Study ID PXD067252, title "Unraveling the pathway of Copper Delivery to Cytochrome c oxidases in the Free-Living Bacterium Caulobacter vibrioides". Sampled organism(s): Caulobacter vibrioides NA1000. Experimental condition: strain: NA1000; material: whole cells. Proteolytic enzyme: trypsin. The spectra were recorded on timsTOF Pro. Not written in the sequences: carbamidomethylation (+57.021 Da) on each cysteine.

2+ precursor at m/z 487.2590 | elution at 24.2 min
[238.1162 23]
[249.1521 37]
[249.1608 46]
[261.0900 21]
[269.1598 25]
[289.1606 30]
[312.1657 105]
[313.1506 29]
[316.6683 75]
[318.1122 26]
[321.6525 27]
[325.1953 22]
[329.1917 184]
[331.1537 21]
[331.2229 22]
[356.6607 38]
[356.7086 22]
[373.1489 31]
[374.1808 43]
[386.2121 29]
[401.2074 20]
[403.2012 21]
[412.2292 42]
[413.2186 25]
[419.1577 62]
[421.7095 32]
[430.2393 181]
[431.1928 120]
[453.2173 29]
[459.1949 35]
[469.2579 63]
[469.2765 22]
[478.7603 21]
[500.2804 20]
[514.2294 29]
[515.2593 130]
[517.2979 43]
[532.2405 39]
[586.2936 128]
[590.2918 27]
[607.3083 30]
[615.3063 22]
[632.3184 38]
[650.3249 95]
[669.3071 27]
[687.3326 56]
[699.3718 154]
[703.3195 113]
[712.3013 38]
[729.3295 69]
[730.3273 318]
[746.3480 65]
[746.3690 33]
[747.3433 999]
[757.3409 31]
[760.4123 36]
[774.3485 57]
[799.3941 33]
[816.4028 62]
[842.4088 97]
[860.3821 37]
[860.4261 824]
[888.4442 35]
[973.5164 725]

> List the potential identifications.
#1 LIDDWRR, highly likely, 90%

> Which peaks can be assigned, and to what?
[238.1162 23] ?
[249.1521 37] ?
[249.1608 46] ?
[261.0900 21] ?
[269.1598 25] ?
[289.1606 30] ?
[312.1657 105] ?
[313.1506 29] ?
[316.6683 75] y4++
[318.1122 26] ?
[321.6525 27] ?
[325.1953 22] ?
[329.1917 184] ?
[331.1537 21] ?
[331.2229 22] y2
[356.6607 38] ?
[356.7086 22] ?
[373.1489 31] ?
[374.1808 43] y5++
[386.2121 29] ?
[401.2074 20] ?
[403.2012 21] ?
[412.2292 42] ?
[413.2186 25] ?
[419.1577 62] ?
[421.7095 32] y6-H2O++
[430.2393 181] ?
[431.1928 120] ?
[453.2173 29] ?
[459.1949 35] ?
[469.2579 63] ?
[469.2765 22] ?
[478.7603 21] precursor-NH3++
[500.2804 20] y3-NH3
[514.2294 29] ?
[515.2593 130] ?
[517.2979 43] y3
[532.2405 39] ?
[586.2936 128] ?
[590.2918 27] ?
[607.3083 30] ?
[615.3063 22] y4-NH3
[632.3184 38] y4
[650.3249 95] ?
[669.3071 27] ?
[687.3326 56] ?
[699.3718 154] ?
[703.3195 113] ?
[712.3013 38] ?
[729.3295 69] y5-H2O
[730.3273 318] y5-NH3
[746.3480 65] ?
[746.3690 33] ?
[747.3433 999] y5
[757.3409 31] ?
[760.4123 36] ?
[774.3485 57] ?
[799.3941 33] b6
[816.4028 62] ?
[842.4088 97] y6-H2O
[860.3821 37] ?
[860.4261 824] y6
[888.4442 35] ?
[973.5164 725] precursor